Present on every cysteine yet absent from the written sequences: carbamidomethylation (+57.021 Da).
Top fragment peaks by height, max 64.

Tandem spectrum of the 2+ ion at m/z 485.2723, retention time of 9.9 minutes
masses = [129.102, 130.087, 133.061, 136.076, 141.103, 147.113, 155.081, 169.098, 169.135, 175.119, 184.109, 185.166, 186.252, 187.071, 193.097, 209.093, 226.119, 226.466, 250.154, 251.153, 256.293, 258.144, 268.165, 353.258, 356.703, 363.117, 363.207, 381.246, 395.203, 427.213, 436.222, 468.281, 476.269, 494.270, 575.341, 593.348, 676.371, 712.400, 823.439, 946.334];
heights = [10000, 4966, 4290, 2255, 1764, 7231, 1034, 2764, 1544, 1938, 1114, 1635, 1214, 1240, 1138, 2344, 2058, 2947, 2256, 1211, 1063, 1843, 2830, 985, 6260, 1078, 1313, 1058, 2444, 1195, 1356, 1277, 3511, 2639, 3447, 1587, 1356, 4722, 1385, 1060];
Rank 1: SGIHVVTEK [0.99]
Formula: C42H72N12O14; Calculated mass: 968.5291 Da; Explained intensity: 54%; Bonds covered: 5 of 8; Measured neutral mass: 968.530 Da; Residues the ladder does not order: S1-I3, T7-E8
Peak labels:
147.11	y1
476.27	y4
575.34	y5
712.40	y6
356.70	y6²⁺
258.14	b3
395.20	b4
494.27	b5
593.35	b6
823.44	b8
129.10	y1-H2O
130.09	y1-NH3
676.37	b7-H2O
251.15	int. IH

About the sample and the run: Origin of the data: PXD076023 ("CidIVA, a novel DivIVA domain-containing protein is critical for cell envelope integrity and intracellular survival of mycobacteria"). Recorded for this sample: organism: Mycobacterium smegmatis; material: cell lysate immunoprecipitate; treatment: anti-FLAG pull-down; time: 12 h growth. Cleavage enzyme: trypsin. Mass spectrometer: orbitrap. Fragmentation method: HCD.